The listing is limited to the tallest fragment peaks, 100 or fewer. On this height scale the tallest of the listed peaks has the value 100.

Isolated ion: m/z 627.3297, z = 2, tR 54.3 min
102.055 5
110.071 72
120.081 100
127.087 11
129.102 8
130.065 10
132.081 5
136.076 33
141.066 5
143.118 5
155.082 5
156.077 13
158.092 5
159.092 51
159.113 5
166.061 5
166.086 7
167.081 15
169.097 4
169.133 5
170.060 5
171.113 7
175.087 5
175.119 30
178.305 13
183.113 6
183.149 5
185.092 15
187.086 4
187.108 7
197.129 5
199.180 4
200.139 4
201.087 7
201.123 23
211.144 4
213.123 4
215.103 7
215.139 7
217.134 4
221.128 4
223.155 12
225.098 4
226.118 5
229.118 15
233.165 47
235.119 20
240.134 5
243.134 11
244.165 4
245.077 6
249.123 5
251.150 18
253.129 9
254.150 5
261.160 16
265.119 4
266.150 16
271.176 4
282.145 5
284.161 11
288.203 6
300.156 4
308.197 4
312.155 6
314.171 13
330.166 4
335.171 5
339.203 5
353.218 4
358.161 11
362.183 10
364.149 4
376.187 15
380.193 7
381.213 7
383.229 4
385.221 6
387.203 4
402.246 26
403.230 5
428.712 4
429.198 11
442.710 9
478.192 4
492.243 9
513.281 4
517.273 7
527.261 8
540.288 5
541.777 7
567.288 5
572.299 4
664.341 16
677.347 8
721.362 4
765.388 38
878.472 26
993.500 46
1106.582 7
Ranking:
1. FLDITFDNIR 0.99
Modified residues: none; Chemical formula: C58H88N14O17; Precursor mass error: -0.3 ppm; Backbone bonds with an ion: 9 of 9; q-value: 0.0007; Protein: Alcohol acetyltransferase (O3P69_013383, A0AAW0U008); Location: 448-457; Order taken from the database: none
Assignments:
* 120.081 = immonium F
* 233.165 = a2
* 993.500 = y8
* 765.388 = y6
* 175.119 = y1
* 402.246 = y3
* 878.472 = y7
* 261.160 = b2
* 664.341 = y5
* 376.187 = b3
* 1106.582 = y9
* 517.273 = y4
* 385.221 = y3-NH3
* 312.155 = int. DIT-H2O
* 288.203 = y2
* 158.092 = y1-NH3
* 330.166 = int. DIT
* 271.176 = y2-NH3
* 478.192 = int. TFDN
* 364.149 = int. TFD

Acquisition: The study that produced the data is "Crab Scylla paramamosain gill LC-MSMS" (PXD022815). The analysed material came from Scylla paramamosain. Enzyme: trypsin. Spectra were acquired by HCD fragmentation; the instrument was Orbitrap Fusion Lumos.